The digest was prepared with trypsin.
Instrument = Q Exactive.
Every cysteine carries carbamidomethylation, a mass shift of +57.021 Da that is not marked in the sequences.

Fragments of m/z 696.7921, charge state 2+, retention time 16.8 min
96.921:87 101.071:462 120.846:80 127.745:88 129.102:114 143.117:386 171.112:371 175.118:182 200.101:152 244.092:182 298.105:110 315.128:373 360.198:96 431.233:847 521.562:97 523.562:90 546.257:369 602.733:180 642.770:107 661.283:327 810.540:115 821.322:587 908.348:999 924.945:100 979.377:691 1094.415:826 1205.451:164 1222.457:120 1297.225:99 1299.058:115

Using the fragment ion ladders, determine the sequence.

In neutral form, the 2+ precursor at m/z 696.7921 has a mass of 1391.570 Da.

y ladder, starting at 19.018 for water plus a proton, read from the C-terminus:
y1 175.118: +156.100 = R
y3 360.198: +185.080 = a gap, perhaps A + N, or G + Q
y4 431.233: +71.035 = A
y5 546.257: +115.024 = D
y6 661.283: +115.026 = D
y7 821.322: +160.039 = C(+57.02)
y8 908.348: +87.026 = S
y9 979.377: +71.029 = A
y10 1094.415: +115.038 = D
y11 1222.457: +128.042 = Q
Subtract the last y ion from the whole peptide (MH+): 170.12 = a gap, perhaps A + V, or G + L/I

The steps fix {170.12}QDASCDDA{185.080}R, where a mass stands for residues that they leave open.

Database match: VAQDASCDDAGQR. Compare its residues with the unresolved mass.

Gap 170.12 -> VA (170.106)
Gap 185.080 -> GQ (185.080)
Its calculated mass is 1391.574 Da, and the precursor gives 1391.570.

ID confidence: confident
Peak annotations: 101.071 = imm. Q; 143.117 = a2; 171.112 = b2; 175.118 = y1; 200.101 = internal-AQ; 244.092 = internal-QD; 315.128 = internal-AQD; 360.198 = y3; 431.233 = y4; 546.257 = y5; 602.733 = y11-H2O++; 661.283 = y6; 821.322 = y7; 908.348 = y8; 979.377 = y9; 1094.415 = y10; 1205.451 = y11-NH3; 1222.457 = y11